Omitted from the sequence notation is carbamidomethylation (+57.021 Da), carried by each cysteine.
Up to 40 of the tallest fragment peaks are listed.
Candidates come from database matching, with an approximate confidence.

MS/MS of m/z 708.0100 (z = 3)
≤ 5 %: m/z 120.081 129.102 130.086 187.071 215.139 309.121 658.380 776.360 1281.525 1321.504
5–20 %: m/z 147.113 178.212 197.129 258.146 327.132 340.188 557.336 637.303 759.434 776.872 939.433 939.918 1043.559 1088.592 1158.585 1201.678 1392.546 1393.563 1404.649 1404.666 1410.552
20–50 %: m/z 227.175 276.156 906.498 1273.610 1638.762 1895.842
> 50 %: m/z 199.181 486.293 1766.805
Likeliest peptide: LLEGASFMDN[+0.9840]HFTTAPLEK - confident
Elemental formula: C95H144N22O31S | Explained intensity: 83% | Neutral mass: 2121.008 Da | Order not fixed by the main ion series: G4-A5, P16-L17
Fragment annotation:
147.113  y1
276.156  y2
486.293  y4
557.336  y5
658.380  y6
759.434  y7
906.498  y8
1043.559  y9
1158.585  y10
1273.610  y11
637.303  y11^2
1404.649  y12
776.360  y13^2
1638.762  y14
1766.805  y16
1895.842  y17
227.175  b2
129.102  y1-H2O
130.086  y1-NH3
258.146  y2-H2O
939.433  y17-H2O^2
939.918  y17-NH3^2
199.181  a2
187.071  internal-EG
340.188  internal-PLE
120.081  immonium F

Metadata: Organisms in this study: Spodoptera frugiperda and Trichoplusia ni. Sample conditions: strain: High Five; material: cells; extract: tryptic peptides, high pH reversed-phase prefractionated; method: MaxQuant Andromeda peak list, HCD FTMS. Protease for the digest: trypsin. Where isotope peaks gave a fragment's charge, it was converted to its singly charged m/z.